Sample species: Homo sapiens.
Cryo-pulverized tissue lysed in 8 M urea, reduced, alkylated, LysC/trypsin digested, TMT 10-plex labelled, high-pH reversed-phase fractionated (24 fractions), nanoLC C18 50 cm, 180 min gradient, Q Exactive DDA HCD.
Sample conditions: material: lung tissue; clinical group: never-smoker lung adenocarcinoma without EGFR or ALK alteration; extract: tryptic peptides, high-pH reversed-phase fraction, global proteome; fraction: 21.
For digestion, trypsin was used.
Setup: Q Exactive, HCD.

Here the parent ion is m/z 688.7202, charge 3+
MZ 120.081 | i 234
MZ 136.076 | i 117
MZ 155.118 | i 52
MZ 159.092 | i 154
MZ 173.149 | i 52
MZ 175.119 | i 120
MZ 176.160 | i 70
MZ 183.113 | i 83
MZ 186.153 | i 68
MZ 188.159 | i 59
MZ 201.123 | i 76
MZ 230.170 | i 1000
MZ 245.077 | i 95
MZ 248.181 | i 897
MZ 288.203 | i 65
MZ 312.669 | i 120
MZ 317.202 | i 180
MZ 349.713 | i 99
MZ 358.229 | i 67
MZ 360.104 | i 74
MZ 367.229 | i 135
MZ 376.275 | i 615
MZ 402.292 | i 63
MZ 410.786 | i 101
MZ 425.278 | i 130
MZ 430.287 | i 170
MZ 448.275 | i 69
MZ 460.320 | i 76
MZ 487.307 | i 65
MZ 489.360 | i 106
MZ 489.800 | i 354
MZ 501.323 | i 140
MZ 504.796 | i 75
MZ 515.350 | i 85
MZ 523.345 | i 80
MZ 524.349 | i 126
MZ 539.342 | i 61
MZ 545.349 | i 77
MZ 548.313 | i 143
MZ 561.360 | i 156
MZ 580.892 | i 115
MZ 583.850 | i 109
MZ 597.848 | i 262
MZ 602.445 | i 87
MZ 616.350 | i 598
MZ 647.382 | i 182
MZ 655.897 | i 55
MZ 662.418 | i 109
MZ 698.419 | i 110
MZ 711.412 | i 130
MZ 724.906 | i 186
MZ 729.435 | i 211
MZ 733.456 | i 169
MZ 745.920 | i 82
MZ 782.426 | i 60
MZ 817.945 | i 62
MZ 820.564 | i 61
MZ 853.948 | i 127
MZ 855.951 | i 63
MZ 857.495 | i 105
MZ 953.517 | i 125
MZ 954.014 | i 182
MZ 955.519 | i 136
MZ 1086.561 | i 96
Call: (tmt)-SLADLQNDEVAFRK(tmt), high
Calculated monoisotopic mass: 2063.1417 Da | Precursor error: -1.4 ppm | Share of listed intensity explained: 49% | Source protein: Small ribosomal subunit protein eS1 (RPS3A, P61247) | Organism: Homo sapiens | Residues whose order the peaks leave open: N7-D8, V10-R13
Peaks accounted for:
MZ 120.081 | i 234 | label Imm-F
MZ 136.076 | i 117 | label ?
MZ 155.118 | i 52 | label ?
MZ 159.092 | i 154 | label ?
MZ 173.149 | i 52 | label ?
MZ 175.119 | i 120 | label ?
MZ 176.160 | i 70 | label ?
MZ 183.113 | i 83 | label ?
MZ 186.153 | i 68 | label ?
MZ 188.159 | i 59 | label ?
MZ 201.123 | i 76 | label ?
MZ 230.170 | i 1000 | label cleaved tag
MZ 245.077 | i 95 | label ?
MZ 248.181 | i 897 | label ?
MZ 288.203 | i 65 | label ?
MZ 312.669 | i 120 | label ?
MZ 317.202 | i 180 | label b1
MZ 349.713 | i 99 | label ?
MZ 358.229 | i 67 | label ?
MZ 360.104 | i 74 | label ?
MZ 367.229 | i 135 | label y4-NH3++
MZ 376.275 | i 615 | label y1
MZ 402.292 | i 63 | label a2
MZ 410.786 | i 101 | label ?
MZ 425.278 | i 130 | label y5++
MZ 430.287 | i 170 | label b2
MZ 448.275 | i 69 | label ?
MZ 460.320 | i 76 | label ?
MZ 487.307 | i 65 | label ?
MZ 489.360 | i 106 | label ?
MZ 489.800 | i 354 | label y6++
MZ 501.323 | i 140 | label b3
MZ 504.796 | i 75 | label ?
MZ 515.350 | i 85 | label y2-NH3
MZ 523.345 | i 80 | label ?
MZ 524.349 | i 126 | label ?
MZ 539.342 | i 61 | label ?
MZ 545.349 | i 77 | label ?
MZ 548.313 | i 143 | label ?
MZ 561.360 | i 156 | label ?
MZ 580.892 | i 115 | label ?
MZ 583.850 | i 109 | label ?
MZ 597.848 | i 262 | label ?
MZ 602.445 | i 87 | label ?
MZ 616.350 | i 598 | label b4
MZ 647.382 | i 182 | label ?
MZ 655.897 | i 55 | label ?
MZ 662.418 | i 109 | label y3-NH3
MZ 698.419 | i 110 | label ?
MZ 711.412 | i 130 | label ?
MZ 724.906 | i 186 | label y10++
MZ 729.435 | i 211 | label b5
MZ 733.456 | i 169 | label y4-NH3
MZ 745.920 | i 82 | label ?
MZ 782.426 | i 60 | label y11++
MZ 817.945 | i 62 | label y12++
MZ 820.564 | i 61 | label ?
MZ 853.948 | i 127 | label ?
MZ 855.951 | i 63 | label ?
MZ 857.495 | i 105 | label b6
MZ 953.517 | i 125 | label b7-H2O
MZ 954.014 | i 182 | label ?
MZ 955.519 | i 136 | label ?
MZ 1086.561 | i 96 | label b8